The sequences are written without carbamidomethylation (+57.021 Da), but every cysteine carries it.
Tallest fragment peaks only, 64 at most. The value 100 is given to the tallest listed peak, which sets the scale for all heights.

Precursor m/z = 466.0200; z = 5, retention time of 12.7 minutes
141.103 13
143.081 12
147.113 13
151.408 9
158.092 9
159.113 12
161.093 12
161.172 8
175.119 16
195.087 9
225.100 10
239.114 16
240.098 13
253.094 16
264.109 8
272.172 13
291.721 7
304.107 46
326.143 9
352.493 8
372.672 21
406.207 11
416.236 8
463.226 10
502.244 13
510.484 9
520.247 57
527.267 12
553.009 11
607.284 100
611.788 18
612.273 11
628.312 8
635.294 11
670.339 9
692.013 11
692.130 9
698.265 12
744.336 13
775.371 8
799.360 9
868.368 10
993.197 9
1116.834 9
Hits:
  VSTHDQELGHLNNHHSGGGSSR [90%]
Modifications: none | Molecular formula: C93H144N36O35 | Matched intensity: 52% | Cleavages seen: 7 of 21 | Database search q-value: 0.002 | Species: Bos taurus | Order not fixed by the main ion series: V1-H10, L11-H14, G19-S21
Fragment assignments: 607.284 (y_7); 520.247 (y_6); 372.672 (y_8++); 611.788 (y_12++); 253.094 (internal HD); 239.114 (internal TH); 175.119 (y_1); 744.336 (y_8); 502.244 (y_6-H2O); 159.113 (a_2); 406.207 (y_4); 463.226 (y_5); 225.100 (internal HS); 195.087 (internal GH); 158.092 (y_1-NH3); 326.143 (b_6-NH3++)

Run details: The analysed material came from Bos taurus. The sample: material: anterior pituitary; treatment: high plane of nutrition; time: 21 weeks of age. The digesting enzyme was trypsin. The fragmentation method was HCD, and the measurements were made on Q Exactive HF.